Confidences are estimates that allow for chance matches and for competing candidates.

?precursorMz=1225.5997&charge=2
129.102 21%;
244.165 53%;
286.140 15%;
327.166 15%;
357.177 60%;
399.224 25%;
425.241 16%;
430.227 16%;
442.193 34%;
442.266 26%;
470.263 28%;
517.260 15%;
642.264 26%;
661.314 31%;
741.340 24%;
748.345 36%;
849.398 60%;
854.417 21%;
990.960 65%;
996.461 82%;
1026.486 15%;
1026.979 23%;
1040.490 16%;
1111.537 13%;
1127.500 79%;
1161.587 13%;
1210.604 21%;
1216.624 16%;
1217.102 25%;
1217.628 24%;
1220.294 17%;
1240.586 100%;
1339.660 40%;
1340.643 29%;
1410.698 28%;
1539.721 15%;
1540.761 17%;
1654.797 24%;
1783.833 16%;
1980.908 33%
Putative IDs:
* LGLDAPTGADEAVLMFTSGSSGEPK, probability 0.90
Modified residues: none
Formula: C105H168N26O39S
Error: +6.8 ppm
Matched intensity: 80%
Bonds covered: 14 of 24
Organism: Akkermansia muciniphila
Order not fixed by the main ion series: L1-D4, P6-D10, G19-S20, G22-E23, P24-K25
Peak identities: 129.102 y1-H2O | 244.165 y2 | 286.140 internal GLD | 327.166 internal APTG | 357.177 internal GLDA | 399.224 b4 | 430.227 y4 | 442.193 internal PTGAD | 442.266 a5 | 470.263 b5 | 517.260 y5 | 661.314 y7 | 748.345 y8 | 849.398 y9 | 990.960 y20++ | 996.461 y10 | 1026.486 y21++ | 1026.979 y21++ isotope | 1040.490 b11 | 1111.537 b12 | 1127.500 y11 | 1210.604 b13 | 1217.102 prec-NH3++ | 1240.586 y12 | 1339.660 y13 | 1410.698 y14 | 1539.721 y15 | 1980.908 y20

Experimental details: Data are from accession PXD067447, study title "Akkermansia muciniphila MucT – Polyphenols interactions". The origin of the sample is Akkermansia muciniphila ATCC BAA-835. The sample: strain: MucT (ATCC BAA-835); material: cells; medium: basal medium; treatment: vehicle control; time: 21 h. The peptides come from proteins digested with trypsin. Spectra were recorded on Orbitrap Exploris 480 using HCD fragmentation.